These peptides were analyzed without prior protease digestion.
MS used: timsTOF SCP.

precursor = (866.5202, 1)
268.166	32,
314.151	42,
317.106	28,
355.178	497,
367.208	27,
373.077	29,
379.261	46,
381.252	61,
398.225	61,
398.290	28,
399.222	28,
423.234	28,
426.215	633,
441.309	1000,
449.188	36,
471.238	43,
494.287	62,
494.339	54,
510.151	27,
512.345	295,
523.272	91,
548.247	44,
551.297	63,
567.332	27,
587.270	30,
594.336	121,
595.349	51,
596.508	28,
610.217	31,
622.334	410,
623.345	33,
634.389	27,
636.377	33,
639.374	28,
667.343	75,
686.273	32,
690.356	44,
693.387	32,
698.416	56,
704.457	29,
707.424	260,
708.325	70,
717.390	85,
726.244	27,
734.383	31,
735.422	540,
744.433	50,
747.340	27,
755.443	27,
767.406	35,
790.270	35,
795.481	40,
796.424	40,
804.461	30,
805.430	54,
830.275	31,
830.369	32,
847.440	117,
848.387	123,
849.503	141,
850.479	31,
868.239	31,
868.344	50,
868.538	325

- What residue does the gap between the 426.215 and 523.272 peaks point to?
  The spacing of 97.057 matches proline (P), whose residue mass is 97.053.

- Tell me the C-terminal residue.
  Leucine or isoleucine, symbol L/I.

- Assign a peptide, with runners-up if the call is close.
  APWAPVLL 99%

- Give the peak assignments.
    268.166 internal APV
  355.178 b3
  381.252 internal APVL
  398.225 a4
  399.222 a4 13C
  426.215 b4
  441.309 y4
  512.345 y5
  523.272 b5
  551.297 internal PWAPV
  594.336 a6
  595.349 a6 13C
  622.334 b6
  623.345 b6 13C
  707.424 a7
  735.422 b7
  795.481 y7

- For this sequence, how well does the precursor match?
  Calc. m/z 866.5135, error +7.8 ppm.

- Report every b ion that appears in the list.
  b3, b4, b5, b6 and b7.